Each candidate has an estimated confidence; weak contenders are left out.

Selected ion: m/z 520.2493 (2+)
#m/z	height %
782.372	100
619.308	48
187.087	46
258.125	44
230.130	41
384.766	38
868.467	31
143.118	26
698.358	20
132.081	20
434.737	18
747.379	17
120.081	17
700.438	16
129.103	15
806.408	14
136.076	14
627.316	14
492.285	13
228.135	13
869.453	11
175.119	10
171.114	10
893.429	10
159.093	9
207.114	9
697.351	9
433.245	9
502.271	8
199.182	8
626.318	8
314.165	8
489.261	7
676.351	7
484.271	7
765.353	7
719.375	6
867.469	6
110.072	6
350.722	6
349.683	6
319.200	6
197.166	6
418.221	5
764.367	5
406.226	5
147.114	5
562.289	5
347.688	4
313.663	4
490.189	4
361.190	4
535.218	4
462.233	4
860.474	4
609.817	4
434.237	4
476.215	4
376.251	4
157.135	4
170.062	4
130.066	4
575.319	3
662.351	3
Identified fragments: 147.11 is y1+ +K, 319.20 is y3+ +AT, 433.25 is y4+ +N, 562.29 is y5+ +E, 619.31 is y6+ +G, 782.37 is y7+ +Y, 258.13 is b2+ +AW, 129.10 is y1-H2O+, 764.37 is y7-H2O+, 765.35 is y7-NH3+, 476.22 is y8-NH3++, 230.13 is a2+, 136.08 is Y immonium, 159.09 is W immonium
First choice: AWYGENATK
P(correct): 99%
Share of listed intensity explained: 37%
Cleavages seen: 6 of 8
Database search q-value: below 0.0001
Observed mass: 1038.484 Da
Probable second peptide in the scan: AVGLAHAGWR (2+), giving 171.11 is b2+, 175.12 is y1+, 228.14 is b3+, 418.22 is y3+, 489.26 is y4+, 626.32 is y5+, 867.47 is y8+

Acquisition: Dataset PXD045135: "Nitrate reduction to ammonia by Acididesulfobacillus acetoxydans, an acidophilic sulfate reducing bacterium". Species: Acididesulfobacillus acetoxydans. Peptides were generated by digestion with trypsin. Precursors were fragmented using HCD; instrument: Orbitrap Exploris 480.